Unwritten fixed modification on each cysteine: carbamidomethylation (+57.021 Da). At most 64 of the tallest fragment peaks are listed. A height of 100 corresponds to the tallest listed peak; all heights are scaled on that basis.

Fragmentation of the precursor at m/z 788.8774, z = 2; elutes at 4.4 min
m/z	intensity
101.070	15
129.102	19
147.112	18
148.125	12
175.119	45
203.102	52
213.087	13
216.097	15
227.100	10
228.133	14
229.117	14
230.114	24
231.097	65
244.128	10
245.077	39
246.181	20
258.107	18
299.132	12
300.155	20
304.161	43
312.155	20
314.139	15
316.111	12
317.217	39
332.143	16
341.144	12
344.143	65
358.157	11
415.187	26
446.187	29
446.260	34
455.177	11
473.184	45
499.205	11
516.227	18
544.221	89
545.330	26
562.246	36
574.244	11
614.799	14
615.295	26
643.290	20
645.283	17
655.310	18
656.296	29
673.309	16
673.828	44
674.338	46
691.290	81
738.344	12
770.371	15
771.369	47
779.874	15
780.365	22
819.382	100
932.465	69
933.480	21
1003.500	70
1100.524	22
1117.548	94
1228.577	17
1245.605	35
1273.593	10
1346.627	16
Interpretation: TETQNALKEEEER (confidence 99%)
Formula: C63H105N19O28
Error: +1.6 ppm
Explained intensity: 52%
Backbone bonds with an ion: 11 of 12
Order not fixed by the main ion series: none
Peak labels: y6 at 819.382, y9 at 1117.548, y5 at 691.290, y8 at 1003.500, y7 at 932.465, b2 at 231.097, a2 at 203.102, y1 at 175.119, y11^2+ at 673.828, y2 at 304.161, y4 at 562.246, y10 at 1245.605, y3-18 at 415.187, int TQ at 230.114, y9-17 at 1100.524, precursor-17^2+ at 780.365, int KEEE at 516.227, y10-17 at 1228.577, b6 at 645.283, b3 at 332.143, immonium Q at 101.070, precursor-18^2+ at 779.874, y10-17^2+ at 614.799, b2-18 at 213.087, y12^2+ at 738.344, b5 at 574.244, b11 at 1273.593

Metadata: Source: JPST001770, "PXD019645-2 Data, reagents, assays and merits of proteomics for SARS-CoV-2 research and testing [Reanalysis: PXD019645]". enzyme=trypsin. Run on Orbitrap Fusion Lumos.